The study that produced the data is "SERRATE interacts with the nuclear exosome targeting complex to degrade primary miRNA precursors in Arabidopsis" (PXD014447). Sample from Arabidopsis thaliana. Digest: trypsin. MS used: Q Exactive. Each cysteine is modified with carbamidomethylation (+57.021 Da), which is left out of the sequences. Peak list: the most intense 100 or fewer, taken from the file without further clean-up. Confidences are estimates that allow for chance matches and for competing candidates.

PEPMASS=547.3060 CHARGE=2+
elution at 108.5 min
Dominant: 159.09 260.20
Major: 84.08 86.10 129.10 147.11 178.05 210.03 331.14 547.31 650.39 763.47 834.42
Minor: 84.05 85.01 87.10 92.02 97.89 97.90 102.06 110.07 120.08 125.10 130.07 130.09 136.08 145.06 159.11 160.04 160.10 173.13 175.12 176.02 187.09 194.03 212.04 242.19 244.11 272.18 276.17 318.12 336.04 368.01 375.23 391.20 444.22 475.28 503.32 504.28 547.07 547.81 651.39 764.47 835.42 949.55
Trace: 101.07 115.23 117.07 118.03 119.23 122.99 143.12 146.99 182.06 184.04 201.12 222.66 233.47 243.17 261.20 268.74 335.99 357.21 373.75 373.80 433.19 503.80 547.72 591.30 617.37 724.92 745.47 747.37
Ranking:
#1 SGWLFKDLK | 99%
Mods: none; Calculated monoisotopic mass: 1092.5968 Da; Intensity explained: 66%; Bonds covered: 7 of 8; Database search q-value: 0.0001; From protein: Lectin-like protein At1g53070 (At1g53070, Q9LNN2); Protein positions: 189-197; Neutral mass: 1092.597 Da; Residues whose order the peaks leave open: S1-G2
Peak identities:
  84.08 Imm-K-NH3
  86.10 Imm-L/I
  87.10 Imm-L/I M+1
  117.07 a2
  120.08 Imm-F
  129.10 y1-H2O
  130.09 y1-NH3
  145.06 b2
  147.11 y1
  159.09 Imm-W
  160.10 Imm-W M+1
  242.19 y2-H2O
  243.17 y2-NH3
  244.11 int. GW
  260.20 y2
  261.20 y2 M+1
  276.17 int. FK
  331.14 b3
  357.21 y3-H2O
  375.23 y3
  391.20 int. FKD
  444.22 b4
  475.28 y7 2+
  503.32 y4
  504.28 int. LFKD
  547.31 prec 2+
  547.81 prec 2+ M+1
  650.39 y5
  651.39 y5 M+1
  745.47 y6-H2O
  763.47 y6
  834.42 b7
  835.42 b7 M+1
  949.55 y7